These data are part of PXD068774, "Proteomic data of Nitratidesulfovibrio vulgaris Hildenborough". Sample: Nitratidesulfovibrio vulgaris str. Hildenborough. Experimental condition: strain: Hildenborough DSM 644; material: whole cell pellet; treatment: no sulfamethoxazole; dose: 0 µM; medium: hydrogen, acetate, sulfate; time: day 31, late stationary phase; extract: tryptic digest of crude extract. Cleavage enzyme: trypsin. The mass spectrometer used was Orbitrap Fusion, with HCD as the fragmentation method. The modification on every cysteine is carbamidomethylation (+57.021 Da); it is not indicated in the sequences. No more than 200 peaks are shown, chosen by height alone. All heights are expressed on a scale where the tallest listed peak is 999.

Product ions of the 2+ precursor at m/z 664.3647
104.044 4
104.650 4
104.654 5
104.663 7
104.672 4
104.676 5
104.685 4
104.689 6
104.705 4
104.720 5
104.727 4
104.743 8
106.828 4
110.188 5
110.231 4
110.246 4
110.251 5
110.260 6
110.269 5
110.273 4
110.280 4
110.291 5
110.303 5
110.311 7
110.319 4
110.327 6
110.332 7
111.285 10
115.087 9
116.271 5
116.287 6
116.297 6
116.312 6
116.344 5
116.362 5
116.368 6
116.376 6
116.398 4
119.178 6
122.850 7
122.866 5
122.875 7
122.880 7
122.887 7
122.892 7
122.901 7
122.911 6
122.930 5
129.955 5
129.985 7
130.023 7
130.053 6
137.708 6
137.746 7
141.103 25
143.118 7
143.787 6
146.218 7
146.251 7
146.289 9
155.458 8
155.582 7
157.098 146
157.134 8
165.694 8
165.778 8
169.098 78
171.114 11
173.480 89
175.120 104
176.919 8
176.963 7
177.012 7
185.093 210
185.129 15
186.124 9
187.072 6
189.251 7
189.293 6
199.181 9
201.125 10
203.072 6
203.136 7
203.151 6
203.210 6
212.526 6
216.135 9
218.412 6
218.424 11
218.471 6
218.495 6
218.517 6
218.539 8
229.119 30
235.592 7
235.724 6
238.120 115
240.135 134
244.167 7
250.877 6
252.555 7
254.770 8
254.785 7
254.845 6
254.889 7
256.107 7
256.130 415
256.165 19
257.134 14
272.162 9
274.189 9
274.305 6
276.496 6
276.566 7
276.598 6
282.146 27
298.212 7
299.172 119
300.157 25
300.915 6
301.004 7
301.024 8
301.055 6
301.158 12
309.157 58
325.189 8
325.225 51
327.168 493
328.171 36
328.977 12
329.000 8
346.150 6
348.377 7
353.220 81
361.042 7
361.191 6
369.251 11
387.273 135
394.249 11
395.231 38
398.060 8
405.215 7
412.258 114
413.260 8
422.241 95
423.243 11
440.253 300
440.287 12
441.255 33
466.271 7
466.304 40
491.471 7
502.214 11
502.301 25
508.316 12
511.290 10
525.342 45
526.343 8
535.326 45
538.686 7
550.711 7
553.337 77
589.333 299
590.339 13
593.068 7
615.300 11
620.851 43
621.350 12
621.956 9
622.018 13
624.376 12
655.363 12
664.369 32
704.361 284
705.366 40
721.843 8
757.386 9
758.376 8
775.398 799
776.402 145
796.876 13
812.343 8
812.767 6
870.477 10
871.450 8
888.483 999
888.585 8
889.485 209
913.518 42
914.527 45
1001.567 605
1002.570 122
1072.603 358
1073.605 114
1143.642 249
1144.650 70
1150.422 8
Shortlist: {"SPAALLADSDLVR": "99%"}
PTMs: none
Calculated mass: 1326.7143 Da
Mass error: +0.4 ppm
Source protein: Formate dehydrogenase, beta subunit, putative (DVU_2481, Q728X1)
Protein's organism: Nitratidesulfovibrio vulgaris
Stretches of unproven order: none
Marked peaks: 141.103 = internal-PA-CO; 157.098 = a2; 157.134 = internal-AL-CO; 169.098 = internal-PA; 175.120 = y1; 185.093 = b2; 185.129 = internal-AL; 187.072 = internal-AD; 201.125 = internal-DL-CO; 229.119 = internal-DL; 238.120 = b3-H2O; 240.135 = internal-PAA; 256.130 = b3; 256.165 = internal-AAL; 257.134 = b3+i; 274.189 = y2; 298.212 = internal-ALL; 299.172 = a4; 300.157 = internal-LAD; 309.157 = b4-H2O; 327.168 = b4; 328.171 = b4+i; 353.220 = internal-PAAL; 369.251 = internal-AALL; 387.273 = y3; 412.258 = a5; 413.260 = a5+i; 422.241 = b5-H2O; 423.243 = b5-H2O+i; 440.253 = b5; 441.255 = b5+i; 466.304 = internal-PAALL; 502.301 = y4; 525.342 = a6; 526.343 = a6+i; 535.326 = b6-H2O; 553.337 = b6; 589.333 = y5; 590.339 = y5+i; 620.851 = y12^2; 621.350 = y12^2+i; 624.376 = b7; 655.363 = precursor-H2O^2; 664.369 = precursor^2; 704.361 = y6; 705.366 = y6+i; 757.386 = y7-H2O; 758.376 = y7-NH3; 775.398 = y7; 776.402 = y7+i; 870.477 = y8-H2O; 871.450 = y8-NH3; 888.483 = y8; 889.485 = y8+i; 1001.567 = y9; 1002.570 = y9+i; 1072.603 = y10; 1073.605 = y10+i; 1143.642 = y11; 1144.650 = y11+i